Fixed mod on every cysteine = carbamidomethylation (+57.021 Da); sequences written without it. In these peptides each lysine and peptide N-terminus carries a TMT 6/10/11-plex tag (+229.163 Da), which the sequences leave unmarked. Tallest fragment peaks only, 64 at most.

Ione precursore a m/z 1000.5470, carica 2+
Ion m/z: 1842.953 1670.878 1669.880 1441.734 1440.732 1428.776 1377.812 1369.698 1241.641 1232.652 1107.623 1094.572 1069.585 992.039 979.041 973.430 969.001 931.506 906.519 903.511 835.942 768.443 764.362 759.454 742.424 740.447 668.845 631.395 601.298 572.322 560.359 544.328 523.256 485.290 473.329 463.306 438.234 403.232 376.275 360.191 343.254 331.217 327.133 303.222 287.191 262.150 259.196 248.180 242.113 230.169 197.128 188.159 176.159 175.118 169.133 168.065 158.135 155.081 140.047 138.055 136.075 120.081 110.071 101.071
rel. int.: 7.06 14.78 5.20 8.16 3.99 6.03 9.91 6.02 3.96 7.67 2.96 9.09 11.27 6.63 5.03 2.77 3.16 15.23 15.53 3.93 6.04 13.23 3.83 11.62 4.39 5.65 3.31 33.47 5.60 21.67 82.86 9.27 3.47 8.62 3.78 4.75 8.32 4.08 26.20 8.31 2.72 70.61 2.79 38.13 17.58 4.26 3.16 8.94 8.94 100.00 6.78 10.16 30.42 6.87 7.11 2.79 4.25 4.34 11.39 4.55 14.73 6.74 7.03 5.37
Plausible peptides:
1. TPGSPVYYFQAPSK - 99%
Modified residues: only the fixed ones
Calculated monoisotopic mass: 1999.0821 Da
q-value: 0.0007
Species: Nematostella vectensis
Stretches of unproven order: P2-G3, P5-V6
Fragment assignments:
101.071,immonium Q
120.081,immonium F
136.075,immonium Y
155.081,PG internal
169.133,PV-CO internal
197.128,PV internal
230.169,cleaved tag
242.113,PGS internal
303.222,a1
327.133,YY internal
331.217,b1
360.191,PVY internal
376.275,y1
438.234,PGSPV internal
463.306,y2
485.290,b3
523.256,PVYY internal
544.328,a4
560.359,y3
572.322,b4
601.298,PGSPVY internal
631.395,y4
740.447,a6
742.424,y5-NH3
759.454,y5
768.443,b6
903.511,a7
906.519,y6
931.506,b7
992.039,parent-NH3++
1069.585,y7
1094.572,b8
1232.652,y8
1241.641,b9
1369.698,b10
1428.776,y10
1440.732,b11
1669.880,y13

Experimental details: Organism(s): Nematostella vectensis. The sample: material: decellularized mesoglea (extracellular matrix). Peptides were produced with trypsin as the protease. Mass spectrometer used: Q Exactive.